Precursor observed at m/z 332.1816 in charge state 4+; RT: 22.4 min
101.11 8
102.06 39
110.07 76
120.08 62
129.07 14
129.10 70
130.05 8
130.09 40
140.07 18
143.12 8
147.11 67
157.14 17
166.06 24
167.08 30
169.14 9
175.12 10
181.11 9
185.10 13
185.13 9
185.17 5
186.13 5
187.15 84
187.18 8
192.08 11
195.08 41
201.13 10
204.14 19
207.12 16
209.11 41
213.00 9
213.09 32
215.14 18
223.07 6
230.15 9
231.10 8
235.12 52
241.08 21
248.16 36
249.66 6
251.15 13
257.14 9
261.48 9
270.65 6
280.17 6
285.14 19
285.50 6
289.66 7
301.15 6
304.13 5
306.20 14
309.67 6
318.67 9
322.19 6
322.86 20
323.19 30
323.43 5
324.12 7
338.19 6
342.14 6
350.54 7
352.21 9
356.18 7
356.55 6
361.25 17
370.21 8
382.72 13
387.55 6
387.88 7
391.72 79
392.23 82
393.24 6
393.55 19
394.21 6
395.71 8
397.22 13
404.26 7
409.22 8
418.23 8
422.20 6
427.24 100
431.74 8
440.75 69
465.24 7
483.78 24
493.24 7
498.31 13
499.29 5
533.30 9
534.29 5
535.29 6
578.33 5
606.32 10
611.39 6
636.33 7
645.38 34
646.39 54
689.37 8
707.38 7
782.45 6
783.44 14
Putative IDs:
1. EETLAHFHLTK (prob. 99%)
Mods: none
Molecular formula: C60H92N16O18
Calculated monoisotopic mass: 1324.6776 Da
Error: +14.9 ppm
Intensity explained: 42%
From protein: Hexokinase-1 (HK1, P19367)
Location: 471-481
Precursor neutral mass: 1324.697 Da
Cleavage: one end was not made by the enzyme
Order taken from the database: E1-T3
Ions assigned: K immonium (101.11) | a1 (102.06) | H immonium (110.07) | F immonium (120.08) | y1-H2O (129.10) | y1-NH3 (130.09) | y1 (147.11) | y2-H2O (230.15) | a2 (231.10) | b2-H2O (241.08) | y2 (248.16) | y4++ (249.66) | y6+++ (261.48) | internal-LAH (322.19) | y8+++ (322.86) | b3-H2O (342.14) | y3 (361.25) | y6-H2O++ (382.72) | y6++ (391.72) | y7-H2O++ (418.23) | internal-HFH (422.20) | y7++ (427.24) | y8++ (483.78) | internal-AHFH (493.24) | y4 (498.31) | internal-HFHL (535.29) | y5 (645.38) | y6 (782.45)

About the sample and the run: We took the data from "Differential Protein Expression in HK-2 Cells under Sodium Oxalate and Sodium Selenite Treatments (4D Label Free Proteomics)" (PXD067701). Sampled organism(s): Homo sapiens. Recorded for this sample: strain: HK-2; material: cells. For digestion, trypsin was used. The fragmentation method was HCD, and the measurements were made on Q Exactive.